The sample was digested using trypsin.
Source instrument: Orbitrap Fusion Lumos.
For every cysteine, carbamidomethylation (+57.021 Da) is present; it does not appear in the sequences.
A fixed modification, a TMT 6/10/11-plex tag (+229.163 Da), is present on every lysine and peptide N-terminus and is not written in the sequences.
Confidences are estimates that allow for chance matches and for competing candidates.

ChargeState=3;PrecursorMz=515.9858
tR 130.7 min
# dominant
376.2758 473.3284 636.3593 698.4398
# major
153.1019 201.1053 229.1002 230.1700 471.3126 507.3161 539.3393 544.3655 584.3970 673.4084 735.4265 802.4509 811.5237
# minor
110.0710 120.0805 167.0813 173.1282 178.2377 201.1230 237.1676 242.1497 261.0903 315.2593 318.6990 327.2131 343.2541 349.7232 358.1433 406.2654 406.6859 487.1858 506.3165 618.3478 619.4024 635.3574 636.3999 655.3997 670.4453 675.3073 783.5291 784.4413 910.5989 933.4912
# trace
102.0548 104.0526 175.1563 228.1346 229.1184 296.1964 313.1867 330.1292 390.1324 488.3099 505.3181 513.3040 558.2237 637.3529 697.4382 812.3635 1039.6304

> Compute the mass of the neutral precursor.
From (m/z − 1.00728) × 3 we get 1544.936 Da.

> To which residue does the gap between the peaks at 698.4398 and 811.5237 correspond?
Measured gap 113.0839 versus residue mass 113.0841: a match to leucine or isoleucine (L/I).

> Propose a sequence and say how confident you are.
1. LQLNLVEMK (prob. 99%)

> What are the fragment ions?
698.44 b4; 376.28 y1; 636.36 y3; 811.52 b5; 471.31 b2; 507.32 y2; 584.40 b3; 230.17 intact tag; 735.43 y4; 618.35 y3-H2O; 783.53 a5; 343.25 b1; 670.45 a4; 201.12 int. VE-CO; 261.09 int. EM; 315.26 a1; 242.15 int. QL; 910.60 b6; 229.12 int. VE; 228.13 int. LN; 102.05 imm. E; 104.05 imm. M; 1039.63 b7